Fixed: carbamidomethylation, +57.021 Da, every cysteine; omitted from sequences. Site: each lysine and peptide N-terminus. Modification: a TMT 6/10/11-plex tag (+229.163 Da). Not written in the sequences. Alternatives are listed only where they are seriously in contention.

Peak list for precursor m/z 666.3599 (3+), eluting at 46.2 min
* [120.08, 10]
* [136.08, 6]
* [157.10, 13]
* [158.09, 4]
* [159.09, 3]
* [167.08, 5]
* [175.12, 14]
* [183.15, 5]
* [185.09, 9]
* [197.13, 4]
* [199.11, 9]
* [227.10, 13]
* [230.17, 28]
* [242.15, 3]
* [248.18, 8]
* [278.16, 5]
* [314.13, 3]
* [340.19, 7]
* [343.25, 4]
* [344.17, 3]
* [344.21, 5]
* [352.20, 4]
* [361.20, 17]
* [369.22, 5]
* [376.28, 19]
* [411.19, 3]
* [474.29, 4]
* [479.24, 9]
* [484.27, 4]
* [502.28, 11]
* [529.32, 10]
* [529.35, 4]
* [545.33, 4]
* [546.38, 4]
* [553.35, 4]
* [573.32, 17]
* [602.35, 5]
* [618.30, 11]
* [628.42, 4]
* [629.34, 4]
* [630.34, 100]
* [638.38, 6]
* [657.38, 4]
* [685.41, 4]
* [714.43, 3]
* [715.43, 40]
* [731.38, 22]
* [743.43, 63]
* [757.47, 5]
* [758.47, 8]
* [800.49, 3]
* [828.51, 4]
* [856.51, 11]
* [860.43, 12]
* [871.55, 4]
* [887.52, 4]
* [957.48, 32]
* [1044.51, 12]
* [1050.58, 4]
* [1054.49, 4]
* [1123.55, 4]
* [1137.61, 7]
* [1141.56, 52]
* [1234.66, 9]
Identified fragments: y1 +R at 175.12, y2 +W at 361.20, y4 +QE at 618.30, y5 +L at 731.38, y6 +E at 860.43, y7 +P at 957.48, y7++ at 479.24, y8 +S at 1044.51, y9 +P at 1141.56, b1 +N at 344.21, b3 +GT at 502.28, b4 +A at 573.32, b5 +G at 630.34, b6 +L at 743.43, b7 +I at 856.51, y1-NH3 at 158.09, y2-NH3 at 344.17, y9-H2O at 1123.55, b3-H2O at 484.27, a3 at 474.29, a4 at 545.33, a5 at 602.35, a6 at 715.43, a7 at 828.51, internal PS-CO at 157.10, internal PS-H2O at 167.08, internal PS at 185.09, internal PE-CO at 199.11, internal PE at 227.10, internal LQ at 242.15, internal SPE at 314.13, internal PEL at 340.19, internal PSPE at 411.19, imm W at 159.09, cleaved tag at 230.17
Match: NGTAGLIPSPELQEWR - almost certain
Formula: C86[13C]4H142N23[15N]O27
Share of listed intensity explained: 77%
Bond coverage: 13 of 15
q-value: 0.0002
Stretches of unproven order: G2-T3, Q13-E14

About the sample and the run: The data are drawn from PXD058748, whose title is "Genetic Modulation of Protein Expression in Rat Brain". The sample is from Rattus norvegicus. Conditions of this sample: material: whole brain. Digestion protease: trypsin. Tandem mass spectra were obtained on Orbitrap Fusion by means of HCD fragmentation.